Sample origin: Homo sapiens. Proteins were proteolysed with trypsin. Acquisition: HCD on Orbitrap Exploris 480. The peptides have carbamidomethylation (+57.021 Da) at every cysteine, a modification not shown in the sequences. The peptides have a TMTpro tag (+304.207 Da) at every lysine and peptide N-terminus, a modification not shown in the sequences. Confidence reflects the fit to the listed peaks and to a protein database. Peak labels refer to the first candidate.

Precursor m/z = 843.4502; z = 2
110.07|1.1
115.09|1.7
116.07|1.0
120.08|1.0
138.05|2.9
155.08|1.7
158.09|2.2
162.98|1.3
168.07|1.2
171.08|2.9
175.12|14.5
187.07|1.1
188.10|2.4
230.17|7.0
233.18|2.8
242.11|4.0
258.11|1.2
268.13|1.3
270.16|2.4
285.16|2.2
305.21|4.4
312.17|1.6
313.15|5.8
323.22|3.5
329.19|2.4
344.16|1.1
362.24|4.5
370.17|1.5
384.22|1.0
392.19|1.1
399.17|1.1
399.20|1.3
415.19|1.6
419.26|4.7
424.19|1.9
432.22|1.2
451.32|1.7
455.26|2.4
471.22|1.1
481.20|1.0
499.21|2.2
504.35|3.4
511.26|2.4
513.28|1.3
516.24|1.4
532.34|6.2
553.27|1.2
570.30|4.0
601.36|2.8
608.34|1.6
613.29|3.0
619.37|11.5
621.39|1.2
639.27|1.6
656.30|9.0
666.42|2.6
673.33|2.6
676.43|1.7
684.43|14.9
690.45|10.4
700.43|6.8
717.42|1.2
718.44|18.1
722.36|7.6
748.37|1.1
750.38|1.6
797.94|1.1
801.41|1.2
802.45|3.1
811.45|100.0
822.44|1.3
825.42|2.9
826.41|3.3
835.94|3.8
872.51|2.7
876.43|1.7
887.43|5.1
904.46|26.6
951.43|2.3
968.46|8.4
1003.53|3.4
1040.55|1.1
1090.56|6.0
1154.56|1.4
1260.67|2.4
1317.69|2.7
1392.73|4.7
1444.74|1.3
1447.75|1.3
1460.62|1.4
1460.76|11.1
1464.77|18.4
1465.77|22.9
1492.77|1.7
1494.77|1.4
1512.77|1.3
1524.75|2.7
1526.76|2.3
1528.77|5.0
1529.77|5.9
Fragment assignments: 175.12 = y1, 329.19 = y3, 513.28 = y5, 570.30 = y6, 968.46 = y10, 1154.56 = y12, 362.24 = b1, 419.26 = b2, 532.34 = b3, 619.37 = b4, 718.44 = b5, 872.51 = b7, 158.09 = y1-NH3, 312.17 = y3-NH3, 399.20 = y4-NH3, 553.27 = y6-NH3, 750.38 = y8-CH4SO, 904.46 = y10-CH4SO, 951.43 = y10-NH3, 1003.53 = y11-CH4SO, 1090.56 = y12-CH4SO, 1260.67 = y14-CH4SO, 601.36 = b4-H2O, 700.43 = b5-H2O, 504.35 = a3, 690.45 = a5, 811.45 = precursor-CH4SO++, 242.11 = int(GPS), 399.17 = int(PGPM(+15.99)), 305.21 = whole tag
Top hit: GGISVPGPM(+15.99)GPSGPR (confidence 0.65); alternatively GGISVPGP(+15.99)MGPSGPR (confidence 0.15); alternatively GGISVP(+15.99)GPMGPSGPR (confidence 0.15)
Species: Homo sapiens